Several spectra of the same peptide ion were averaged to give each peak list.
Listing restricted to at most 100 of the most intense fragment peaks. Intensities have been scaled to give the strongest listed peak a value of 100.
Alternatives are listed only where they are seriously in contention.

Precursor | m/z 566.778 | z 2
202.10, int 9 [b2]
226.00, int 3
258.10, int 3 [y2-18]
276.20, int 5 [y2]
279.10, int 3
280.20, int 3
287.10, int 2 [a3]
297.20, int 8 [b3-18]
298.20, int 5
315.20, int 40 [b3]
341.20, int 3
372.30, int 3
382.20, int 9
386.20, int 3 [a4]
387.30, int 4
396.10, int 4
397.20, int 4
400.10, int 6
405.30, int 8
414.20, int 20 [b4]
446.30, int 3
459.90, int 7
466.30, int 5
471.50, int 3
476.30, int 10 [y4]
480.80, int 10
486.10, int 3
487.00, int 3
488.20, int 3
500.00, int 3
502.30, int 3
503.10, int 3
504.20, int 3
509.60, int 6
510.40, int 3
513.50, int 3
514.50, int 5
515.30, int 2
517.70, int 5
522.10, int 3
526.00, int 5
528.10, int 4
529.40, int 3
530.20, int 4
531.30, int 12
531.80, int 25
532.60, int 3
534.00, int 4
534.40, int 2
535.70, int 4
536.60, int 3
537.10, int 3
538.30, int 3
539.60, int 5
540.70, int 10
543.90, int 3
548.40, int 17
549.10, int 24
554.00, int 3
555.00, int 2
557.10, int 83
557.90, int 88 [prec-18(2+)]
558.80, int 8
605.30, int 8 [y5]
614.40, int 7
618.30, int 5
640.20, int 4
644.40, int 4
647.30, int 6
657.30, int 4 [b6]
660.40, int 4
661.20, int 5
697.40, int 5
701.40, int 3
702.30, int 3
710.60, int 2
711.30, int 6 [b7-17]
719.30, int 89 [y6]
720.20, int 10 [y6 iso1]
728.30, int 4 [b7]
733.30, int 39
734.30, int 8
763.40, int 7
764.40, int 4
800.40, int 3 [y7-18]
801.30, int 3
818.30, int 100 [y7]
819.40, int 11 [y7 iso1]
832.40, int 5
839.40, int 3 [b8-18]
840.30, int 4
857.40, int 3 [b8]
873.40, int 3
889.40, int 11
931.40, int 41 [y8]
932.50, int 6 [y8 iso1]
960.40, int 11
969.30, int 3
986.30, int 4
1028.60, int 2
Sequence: NSLVNEAEEK
ID confidence: 99%
Next best: none
Calculated monoisotopic mass: 1131.5408 Da
Matched intensity: 48%
Protein match: Uncharacterized protein C3D6.13c (SPBC3D6.13c, P87178)

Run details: The origin of the sample is Schizosaccharomyces pombe. Fragmentation technique: CID. Fragment masses are of low resolution, good to about 0.5 m/z.